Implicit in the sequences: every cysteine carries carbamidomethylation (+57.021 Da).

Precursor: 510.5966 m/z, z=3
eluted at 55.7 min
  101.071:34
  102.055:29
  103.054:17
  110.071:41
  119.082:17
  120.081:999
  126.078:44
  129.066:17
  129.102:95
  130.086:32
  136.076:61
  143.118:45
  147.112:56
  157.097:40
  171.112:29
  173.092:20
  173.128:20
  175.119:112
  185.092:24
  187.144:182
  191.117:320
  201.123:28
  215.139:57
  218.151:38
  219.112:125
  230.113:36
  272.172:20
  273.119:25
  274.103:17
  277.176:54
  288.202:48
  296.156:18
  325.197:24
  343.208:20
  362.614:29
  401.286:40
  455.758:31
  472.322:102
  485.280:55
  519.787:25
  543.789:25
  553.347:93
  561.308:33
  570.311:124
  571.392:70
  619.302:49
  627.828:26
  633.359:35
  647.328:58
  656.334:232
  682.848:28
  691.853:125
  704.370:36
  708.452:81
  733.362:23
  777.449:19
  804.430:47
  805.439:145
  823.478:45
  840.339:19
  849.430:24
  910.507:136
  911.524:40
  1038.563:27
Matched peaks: 175.12 -> y1 +R | 288.20 -> y2 +L | 401.29 -> y3 +L | 472.32 -> y4 +A | 571.39 -> y5 +V | 708.45 -> y6 +H | 823.48 -> y7 +D | 910.51 -> y8 +S | 455.76 -> y8^2 | 1038.56 -> y9 +Q | 519.79 -> y9^2 | 570.31 -> y10^2 +T | 627.83 -> y11^2 +D | 656.33 -> y12^2 +G | 691.85 -> y13^2 +A | 219.11 -> b2 +FA | 561.31 -> y10-H2O^2 | 647.33 -> y12-H2O^2 | 682.85 -> y13-H2O^2 | 191.12 -> a2 | 129.07 -> internal AG | 143.12 -> internal VA-CO | 171.11 -> internal VA | 230.11 -> internal TQ | 274.10 -> internal GDT | 101.07 -> Imm-Q | 110.07 -> Imm-H | 120.08 -> Imm-F
Peptide candidates:
- FAGDTQSDHVALLR [very high, 99%]
Elemental formula: C66H104N20O22
Calculated monoisotopic mass: 1528.7634 Da
Mass error: +3.0 ppm
Measured neutral mass: 1528.768 Da
Residues the ladder does not order: none

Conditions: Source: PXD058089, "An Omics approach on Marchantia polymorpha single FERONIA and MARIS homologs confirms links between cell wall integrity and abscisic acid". The sample derives from Marchantia polymorpha. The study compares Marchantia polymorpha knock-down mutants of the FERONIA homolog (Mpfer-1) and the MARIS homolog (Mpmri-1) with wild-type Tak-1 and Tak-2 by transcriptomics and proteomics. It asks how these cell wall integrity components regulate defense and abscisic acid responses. Protein cleavage by trypsin. The instrument was Q Exactive Plus, and the fragmentation method was HCD.